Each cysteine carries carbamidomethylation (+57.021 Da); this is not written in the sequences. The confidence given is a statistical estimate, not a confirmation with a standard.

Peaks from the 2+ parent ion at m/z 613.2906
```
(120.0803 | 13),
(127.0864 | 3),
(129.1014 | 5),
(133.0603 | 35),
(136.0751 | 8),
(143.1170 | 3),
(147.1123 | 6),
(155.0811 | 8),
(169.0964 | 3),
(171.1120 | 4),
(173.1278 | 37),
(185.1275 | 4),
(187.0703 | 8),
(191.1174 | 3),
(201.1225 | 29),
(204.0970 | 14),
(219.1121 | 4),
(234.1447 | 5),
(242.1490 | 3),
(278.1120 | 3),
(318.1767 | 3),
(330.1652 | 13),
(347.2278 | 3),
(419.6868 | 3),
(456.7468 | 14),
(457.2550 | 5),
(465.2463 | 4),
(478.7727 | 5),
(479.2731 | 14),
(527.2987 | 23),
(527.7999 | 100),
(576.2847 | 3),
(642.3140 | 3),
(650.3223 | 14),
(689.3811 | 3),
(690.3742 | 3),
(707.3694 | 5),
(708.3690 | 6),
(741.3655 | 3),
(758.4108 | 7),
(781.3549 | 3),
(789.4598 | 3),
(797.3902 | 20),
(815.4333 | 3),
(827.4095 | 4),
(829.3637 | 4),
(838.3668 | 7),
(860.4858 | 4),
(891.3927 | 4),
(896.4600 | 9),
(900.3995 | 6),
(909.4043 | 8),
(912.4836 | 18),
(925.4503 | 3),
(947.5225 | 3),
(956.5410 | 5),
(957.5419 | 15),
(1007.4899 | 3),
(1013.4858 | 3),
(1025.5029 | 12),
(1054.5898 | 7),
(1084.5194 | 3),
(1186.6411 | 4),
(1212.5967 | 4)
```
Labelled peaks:
ion	m/z
y1 +N	133.0603
y2 +A	204.0970
y10	1007.4899
b2 +FA	219.1121
b7	781.3549
b8 +G	838.3668
b9 +A	909.4043
y2-NH3	187.0703
b9-H2O	891.3927
a2	191.1174
Imm-F	120.0803
Candidate sequences:
1. FASFEAQGALAN | 0.99
Modified residues: none | Elemental formula: C55H80N14O18 | Protein match: HLA class II histocompatibility antigen, DR alpha chain (HLA-DRA, P01903) | Position in protein: 76-87 | Protein's organism: Homo sapiens | Precursor neutral mass: 1224.567 Da | Cleavage: one end was not made by the enzyme

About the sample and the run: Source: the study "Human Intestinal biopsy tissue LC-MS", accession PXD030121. The sample originates from Homo sapiens. Experimental condition: material: colon biopsy tissue; clinical group: severe ulcerative colitis; treatment: none (no infliximab history). Enzymatic digestion was performed using trypsin. Recorded with HCD fragmentation (instrument: Orbitrap Exploris 480).